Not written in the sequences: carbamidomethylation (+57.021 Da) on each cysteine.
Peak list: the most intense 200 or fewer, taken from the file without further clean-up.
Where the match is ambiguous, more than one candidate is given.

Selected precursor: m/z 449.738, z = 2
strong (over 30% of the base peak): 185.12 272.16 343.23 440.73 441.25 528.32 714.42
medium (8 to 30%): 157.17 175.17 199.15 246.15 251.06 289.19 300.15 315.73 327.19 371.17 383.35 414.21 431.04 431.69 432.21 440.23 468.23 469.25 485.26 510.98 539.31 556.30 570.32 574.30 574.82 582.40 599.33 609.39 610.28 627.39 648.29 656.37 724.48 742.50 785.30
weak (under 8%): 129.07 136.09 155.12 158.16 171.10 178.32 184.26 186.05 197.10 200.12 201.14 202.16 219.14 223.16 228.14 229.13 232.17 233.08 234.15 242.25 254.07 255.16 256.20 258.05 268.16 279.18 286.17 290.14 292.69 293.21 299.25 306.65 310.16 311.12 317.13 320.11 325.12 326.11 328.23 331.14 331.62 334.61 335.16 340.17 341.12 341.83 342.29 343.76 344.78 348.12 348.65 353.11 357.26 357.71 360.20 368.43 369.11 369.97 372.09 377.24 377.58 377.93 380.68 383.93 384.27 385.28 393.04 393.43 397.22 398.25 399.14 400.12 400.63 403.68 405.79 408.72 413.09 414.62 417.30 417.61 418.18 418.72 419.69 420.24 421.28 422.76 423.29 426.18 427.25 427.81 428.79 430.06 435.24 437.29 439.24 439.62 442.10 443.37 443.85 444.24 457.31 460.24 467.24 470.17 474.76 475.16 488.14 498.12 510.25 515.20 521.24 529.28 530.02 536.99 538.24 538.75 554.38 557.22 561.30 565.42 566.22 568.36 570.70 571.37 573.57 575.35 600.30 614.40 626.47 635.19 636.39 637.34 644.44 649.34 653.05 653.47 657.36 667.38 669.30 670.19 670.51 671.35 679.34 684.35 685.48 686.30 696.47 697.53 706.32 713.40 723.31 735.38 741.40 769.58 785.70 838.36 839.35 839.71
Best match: LADANAAPR
Estimated confidence: 0.99
Close rivals: none
Molecular formula: C37H63N13O13; Explained intensity: 44%; Bond coverage: 8 of 8; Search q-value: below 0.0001; Species: Prymnesium parvum; Observed mass: 897.461 Da; Residues the ladder does not order: none
Ions assigned: 157.17: a2 or y1-H2O | 175.17: y1 | 185.12: b2 | 272.16: y2 or a3 | 300.15: b3 | 343.23: y3 | 371.17: b4 | 372.09: b4 isotope | 414.21: y4 | 440.73: parent-H2O++ | 468.23: b5-NH3 | 485.26: b5 | 528.32: y5 | 529.28: y5 isotope | 539.31: b6-NH3 | 556.30: b6 | 557.22: b6 isotope | 599.33: y6 | 600.30: y6 isotope | 609.39: b7-H2O | 610.28: b7-NH3 | 627.39: b7 | 714.42: y7 | 724.48: b8 | 785.30: y8

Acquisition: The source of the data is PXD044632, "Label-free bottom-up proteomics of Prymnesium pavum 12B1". The sample material stems from Prymnesium parvum. Conditions of this sample: strain: 12B1; material: lyophilized cell pellet; extract: tryptic peptides (urea/SDS lysate). Protease for the digest: trypsin. Recorded with CID fragmentation (instrument: Orbitrap Fusion). MS2 resolution: low (0.5 m/z tolerance).